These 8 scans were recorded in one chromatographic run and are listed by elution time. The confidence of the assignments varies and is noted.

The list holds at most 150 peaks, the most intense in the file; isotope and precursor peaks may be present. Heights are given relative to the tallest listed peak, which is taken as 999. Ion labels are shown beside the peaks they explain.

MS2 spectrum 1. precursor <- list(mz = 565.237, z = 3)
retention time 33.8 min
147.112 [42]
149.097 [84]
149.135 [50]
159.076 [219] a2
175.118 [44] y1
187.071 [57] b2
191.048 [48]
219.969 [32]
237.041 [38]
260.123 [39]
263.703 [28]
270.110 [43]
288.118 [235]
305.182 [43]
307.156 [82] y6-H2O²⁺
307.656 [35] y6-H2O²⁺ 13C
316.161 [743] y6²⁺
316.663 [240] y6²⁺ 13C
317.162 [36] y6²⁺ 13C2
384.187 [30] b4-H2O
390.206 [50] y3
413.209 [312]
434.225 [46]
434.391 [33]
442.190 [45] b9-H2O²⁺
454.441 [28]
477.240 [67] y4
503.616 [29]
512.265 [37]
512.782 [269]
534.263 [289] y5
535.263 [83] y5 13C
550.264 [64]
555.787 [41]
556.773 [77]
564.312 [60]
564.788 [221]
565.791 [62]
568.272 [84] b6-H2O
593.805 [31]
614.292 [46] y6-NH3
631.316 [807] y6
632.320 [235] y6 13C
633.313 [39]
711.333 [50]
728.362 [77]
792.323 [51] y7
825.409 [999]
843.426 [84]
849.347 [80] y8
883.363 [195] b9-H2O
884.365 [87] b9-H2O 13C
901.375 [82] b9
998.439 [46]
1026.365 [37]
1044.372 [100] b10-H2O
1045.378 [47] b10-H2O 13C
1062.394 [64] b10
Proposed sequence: EGSKPSPC[+58.0055]GC[+58.0055]PGSQSR picked at isotope +1
Confidence: 90%
Protein: 4Fe-4S dicluster domain-containing protein (WMQ36_01275, A0ABV1CZM5)

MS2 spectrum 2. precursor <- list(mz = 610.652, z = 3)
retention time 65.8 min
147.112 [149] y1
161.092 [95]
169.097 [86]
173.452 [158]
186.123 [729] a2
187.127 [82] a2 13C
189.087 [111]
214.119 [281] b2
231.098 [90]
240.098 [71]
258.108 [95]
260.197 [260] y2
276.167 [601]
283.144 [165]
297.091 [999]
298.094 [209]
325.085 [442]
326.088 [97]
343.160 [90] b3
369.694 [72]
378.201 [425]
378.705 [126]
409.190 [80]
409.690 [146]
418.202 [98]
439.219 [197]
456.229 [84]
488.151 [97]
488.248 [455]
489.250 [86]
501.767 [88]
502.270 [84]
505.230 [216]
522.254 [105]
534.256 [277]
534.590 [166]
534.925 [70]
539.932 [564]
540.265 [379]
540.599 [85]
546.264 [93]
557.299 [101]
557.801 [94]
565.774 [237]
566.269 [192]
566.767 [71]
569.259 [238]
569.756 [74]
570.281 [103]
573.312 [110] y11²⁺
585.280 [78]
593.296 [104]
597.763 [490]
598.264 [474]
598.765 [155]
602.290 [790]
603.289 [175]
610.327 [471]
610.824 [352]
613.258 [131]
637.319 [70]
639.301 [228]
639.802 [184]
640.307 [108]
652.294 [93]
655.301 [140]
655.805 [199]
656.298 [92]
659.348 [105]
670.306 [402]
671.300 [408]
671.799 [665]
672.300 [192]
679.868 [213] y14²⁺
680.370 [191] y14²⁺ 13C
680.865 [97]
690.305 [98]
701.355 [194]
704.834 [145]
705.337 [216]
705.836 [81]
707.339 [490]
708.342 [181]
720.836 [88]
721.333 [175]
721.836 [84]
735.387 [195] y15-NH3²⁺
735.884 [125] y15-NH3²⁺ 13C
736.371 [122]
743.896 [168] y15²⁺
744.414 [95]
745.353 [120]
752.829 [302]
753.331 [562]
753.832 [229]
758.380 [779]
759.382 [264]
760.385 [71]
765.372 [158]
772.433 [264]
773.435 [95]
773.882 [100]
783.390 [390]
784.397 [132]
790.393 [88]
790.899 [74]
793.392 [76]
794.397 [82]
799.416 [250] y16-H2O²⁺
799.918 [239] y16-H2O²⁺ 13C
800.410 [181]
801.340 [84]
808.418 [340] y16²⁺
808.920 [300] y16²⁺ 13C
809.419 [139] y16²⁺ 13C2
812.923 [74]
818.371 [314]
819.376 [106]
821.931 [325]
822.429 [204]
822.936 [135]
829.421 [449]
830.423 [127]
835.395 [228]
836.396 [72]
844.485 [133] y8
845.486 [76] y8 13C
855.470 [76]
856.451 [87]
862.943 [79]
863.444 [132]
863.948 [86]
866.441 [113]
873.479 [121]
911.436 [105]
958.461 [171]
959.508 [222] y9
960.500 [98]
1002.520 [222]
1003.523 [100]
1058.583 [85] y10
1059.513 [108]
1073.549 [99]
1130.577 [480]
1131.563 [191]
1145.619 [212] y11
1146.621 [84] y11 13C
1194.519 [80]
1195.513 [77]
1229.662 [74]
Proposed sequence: NVEQGGVSVDGNAVKDIK picked at isotope +1
Confidence: 99%
Calculated monoisotopic mass: 1827.9327 Da
Share of listed intensity explained: 16%
Protein: Tyrosine--tRNA ligase (tyrS, A0A3E2VIU5)
Order taken from the database: N1-V2, G5-V7, G11-D16

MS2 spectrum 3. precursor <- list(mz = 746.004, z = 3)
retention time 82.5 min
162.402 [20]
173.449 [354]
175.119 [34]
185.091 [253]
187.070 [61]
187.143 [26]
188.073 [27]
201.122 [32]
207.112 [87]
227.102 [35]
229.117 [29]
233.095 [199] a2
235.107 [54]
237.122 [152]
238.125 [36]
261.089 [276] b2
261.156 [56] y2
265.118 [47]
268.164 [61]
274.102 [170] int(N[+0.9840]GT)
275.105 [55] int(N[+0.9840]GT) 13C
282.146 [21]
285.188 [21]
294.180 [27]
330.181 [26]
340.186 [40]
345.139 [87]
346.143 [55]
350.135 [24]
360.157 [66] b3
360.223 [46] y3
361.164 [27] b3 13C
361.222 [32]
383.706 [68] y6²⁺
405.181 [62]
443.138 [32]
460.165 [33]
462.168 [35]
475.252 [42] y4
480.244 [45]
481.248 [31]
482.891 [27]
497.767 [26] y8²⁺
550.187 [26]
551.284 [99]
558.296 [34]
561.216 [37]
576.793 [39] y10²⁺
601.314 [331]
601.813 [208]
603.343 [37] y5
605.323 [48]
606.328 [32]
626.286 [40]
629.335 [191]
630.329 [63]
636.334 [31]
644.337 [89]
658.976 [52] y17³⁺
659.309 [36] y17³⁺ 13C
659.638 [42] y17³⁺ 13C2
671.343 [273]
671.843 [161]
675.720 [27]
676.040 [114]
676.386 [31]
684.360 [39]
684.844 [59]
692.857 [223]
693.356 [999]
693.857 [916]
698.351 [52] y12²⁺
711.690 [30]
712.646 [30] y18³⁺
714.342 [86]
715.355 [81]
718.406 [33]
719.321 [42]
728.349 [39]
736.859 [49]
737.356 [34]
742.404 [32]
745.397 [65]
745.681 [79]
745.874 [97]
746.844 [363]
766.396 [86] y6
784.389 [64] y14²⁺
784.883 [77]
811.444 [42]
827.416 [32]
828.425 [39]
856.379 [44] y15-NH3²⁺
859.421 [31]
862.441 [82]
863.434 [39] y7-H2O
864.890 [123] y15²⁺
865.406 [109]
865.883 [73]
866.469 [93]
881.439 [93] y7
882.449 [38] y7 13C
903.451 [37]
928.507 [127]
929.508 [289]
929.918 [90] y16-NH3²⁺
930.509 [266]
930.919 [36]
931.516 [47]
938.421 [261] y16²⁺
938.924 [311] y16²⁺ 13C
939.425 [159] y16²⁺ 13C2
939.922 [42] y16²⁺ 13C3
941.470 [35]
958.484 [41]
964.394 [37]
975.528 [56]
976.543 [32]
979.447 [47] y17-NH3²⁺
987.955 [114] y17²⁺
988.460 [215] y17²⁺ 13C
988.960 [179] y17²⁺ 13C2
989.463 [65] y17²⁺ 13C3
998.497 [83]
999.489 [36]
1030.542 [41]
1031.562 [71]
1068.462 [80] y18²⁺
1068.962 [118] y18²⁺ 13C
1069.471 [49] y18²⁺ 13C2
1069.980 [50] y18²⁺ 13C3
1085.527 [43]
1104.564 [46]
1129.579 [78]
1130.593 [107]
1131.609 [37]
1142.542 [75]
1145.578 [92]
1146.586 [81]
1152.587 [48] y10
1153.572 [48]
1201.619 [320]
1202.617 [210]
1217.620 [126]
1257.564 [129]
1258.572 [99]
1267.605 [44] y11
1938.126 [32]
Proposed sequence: VC[+58.0055]VFC[+58.0055]GDKN[+0.9840]GTIDYKDVNK picked at isotope +1
Confidence: 85%

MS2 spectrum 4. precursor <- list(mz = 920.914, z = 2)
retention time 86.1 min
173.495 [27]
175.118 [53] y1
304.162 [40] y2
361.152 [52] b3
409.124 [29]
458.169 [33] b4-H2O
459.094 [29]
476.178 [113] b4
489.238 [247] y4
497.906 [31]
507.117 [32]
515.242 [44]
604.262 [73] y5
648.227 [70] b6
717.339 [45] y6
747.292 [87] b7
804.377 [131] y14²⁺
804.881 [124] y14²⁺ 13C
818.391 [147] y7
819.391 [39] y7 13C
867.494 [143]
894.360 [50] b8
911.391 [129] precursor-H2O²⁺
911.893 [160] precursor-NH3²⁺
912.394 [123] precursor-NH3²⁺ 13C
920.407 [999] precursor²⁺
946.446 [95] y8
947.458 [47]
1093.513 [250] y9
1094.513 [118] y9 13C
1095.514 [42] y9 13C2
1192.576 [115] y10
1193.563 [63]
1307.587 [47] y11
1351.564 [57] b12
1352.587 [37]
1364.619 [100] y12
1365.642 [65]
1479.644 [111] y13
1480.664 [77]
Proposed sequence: C[+58.0055]AKDGDVFQTLDGQER picked at isotope +1
Confidence: 90%

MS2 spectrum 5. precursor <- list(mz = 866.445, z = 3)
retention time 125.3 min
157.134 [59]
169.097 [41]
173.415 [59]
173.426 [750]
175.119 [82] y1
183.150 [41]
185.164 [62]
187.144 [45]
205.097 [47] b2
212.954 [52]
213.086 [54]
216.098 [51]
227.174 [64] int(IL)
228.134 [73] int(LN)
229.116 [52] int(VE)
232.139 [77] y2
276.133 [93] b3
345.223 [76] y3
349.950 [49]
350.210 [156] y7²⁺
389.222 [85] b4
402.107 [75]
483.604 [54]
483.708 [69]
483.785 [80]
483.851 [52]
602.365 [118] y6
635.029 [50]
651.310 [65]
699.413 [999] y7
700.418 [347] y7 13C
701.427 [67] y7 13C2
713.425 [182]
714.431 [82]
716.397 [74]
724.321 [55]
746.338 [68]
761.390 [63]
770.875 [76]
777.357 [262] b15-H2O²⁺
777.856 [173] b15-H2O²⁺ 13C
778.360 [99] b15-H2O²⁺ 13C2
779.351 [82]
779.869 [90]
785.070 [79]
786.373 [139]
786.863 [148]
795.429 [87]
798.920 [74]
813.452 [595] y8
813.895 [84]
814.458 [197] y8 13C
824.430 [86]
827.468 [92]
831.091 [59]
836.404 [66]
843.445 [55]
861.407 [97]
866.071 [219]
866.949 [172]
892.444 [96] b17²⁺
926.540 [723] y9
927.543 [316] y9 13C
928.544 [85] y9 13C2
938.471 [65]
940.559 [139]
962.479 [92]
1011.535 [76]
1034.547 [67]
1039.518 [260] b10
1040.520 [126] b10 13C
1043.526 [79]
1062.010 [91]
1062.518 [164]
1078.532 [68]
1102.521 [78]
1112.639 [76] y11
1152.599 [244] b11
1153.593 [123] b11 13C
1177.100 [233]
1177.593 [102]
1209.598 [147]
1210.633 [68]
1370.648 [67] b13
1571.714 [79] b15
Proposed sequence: FGAILGDHVEIGC[+58.0055]NSVLNPGTVIGR picked at isotope +1
Confidence: 90%
Protein: NDP-sugar pyrophosphorylase family protein (ABID13_005167, A0AA41FHK1)

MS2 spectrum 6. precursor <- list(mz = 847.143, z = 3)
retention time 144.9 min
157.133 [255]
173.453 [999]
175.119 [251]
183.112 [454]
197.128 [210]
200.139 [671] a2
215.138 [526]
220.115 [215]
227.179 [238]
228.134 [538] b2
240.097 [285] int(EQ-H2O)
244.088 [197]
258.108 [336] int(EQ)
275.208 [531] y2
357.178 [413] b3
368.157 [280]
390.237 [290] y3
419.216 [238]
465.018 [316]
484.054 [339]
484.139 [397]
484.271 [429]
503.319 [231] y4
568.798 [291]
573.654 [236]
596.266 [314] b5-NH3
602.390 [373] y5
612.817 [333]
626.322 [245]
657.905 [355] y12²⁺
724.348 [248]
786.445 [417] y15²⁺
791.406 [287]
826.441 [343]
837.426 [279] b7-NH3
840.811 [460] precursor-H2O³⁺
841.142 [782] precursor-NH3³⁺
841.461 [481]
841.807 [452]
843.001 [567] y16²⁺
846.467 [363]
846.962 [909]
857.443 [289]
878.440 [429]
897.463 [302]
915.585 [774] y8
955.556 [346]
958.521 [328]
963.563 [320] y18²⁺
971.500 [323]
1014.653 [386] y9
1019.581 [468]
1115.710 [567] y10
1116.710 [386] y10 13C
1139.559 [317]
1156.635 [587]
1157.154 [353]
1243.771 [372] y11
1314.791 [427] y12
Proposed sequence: QVEQQQLLDAAAQTVSILVIDKK picked at isotope +1
Confidence: 99%
Calculated monoisotopic mass: 2537.4065 Da
Share of listed intensity explained: 43%
Protein: Uncharacterized protein (WMQ36_14560, A0ABV1D882)
Order taken from the database: Q1-V2, Q6-L7, D9-A11, S16-L18

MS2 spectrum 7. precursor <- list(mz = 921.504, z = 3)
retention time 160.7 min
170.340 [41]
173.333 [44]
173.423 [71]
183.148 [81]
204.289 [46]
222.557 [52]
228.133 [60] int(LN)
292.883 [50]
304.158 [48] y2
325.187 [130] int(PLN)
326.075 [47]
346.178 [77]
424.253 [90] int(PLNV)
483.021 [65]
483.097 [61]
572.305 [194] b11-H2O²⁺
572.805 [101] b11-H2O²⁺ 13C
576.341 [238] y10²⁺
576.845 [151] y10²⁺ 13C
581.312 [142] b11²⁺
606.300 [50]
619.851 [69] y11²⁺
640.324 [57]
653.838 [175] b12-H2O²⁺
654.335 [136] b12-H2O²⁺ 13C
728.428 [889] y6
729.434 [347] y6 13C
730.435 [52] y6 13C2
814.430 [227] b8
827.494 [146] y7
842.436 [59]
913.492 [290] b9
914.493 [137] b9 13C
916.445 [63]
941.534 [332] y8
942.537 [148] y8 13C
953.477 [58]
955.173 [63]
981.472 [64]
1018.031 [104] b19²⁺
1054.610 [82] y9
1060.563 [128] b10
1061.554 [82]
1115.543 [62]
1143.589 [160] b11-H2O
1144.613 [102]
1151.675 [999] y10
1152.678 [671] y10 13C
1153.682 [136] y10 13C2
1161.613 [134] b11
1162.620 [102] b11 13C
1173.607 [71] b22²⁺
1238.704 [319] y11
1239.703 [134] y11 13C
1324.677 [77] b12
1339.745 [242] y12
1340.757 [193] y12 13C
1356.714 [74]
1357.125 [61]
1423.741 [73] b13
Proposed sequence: AASGLDK(cm)LVFTYVTSPLNVPTIIER
Confidence: 65%

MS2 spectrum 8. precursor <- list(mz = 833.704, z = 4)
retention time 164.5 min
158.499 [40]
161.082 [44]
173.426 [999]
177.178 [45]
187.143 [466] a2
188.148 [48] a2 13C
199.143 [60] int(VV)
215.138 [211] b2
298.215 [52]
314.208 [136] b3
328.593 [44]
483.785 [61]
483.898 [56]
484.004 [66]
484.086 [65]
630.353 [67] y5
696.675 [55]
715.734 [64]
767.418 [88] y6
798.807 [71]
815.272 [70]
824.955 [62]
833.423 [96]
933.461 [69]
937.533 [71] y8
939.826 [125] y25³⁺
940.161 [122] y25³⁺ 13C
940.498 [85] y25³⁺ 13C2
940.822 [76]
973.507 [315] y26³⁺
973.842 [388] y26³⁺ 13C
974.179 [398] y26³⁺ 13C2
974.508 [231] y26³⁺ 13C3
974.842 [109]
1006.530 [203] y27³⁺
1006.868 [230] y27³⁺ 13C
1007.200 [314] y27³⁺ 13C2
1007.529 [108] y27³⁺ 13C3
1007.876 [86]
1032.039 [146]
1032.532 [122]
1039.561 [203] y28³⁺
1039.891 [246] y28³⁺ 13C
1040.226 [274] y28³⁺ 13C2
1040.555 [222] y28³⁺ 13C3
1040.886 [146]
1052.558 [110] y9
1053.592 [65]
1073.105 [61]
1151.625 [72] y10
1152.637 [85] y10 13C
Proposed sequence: TIVVTSDETLEALREPALQIVDAVHNVLER picked at isotope +1
Confidence: 90%
Calculated monoisotopic mass: 3329.7831 Da
Share of listed intensity explained: 64%
Order taken from the database: T1-I2, S6-I20, A23-V24, N26-R30

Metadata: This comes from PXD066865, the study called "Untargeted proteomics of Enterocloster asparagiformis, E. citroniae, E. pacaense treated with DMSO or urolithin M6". The peptides come from proteins digested with trypsin. Spectra from Orbitrap Fusion.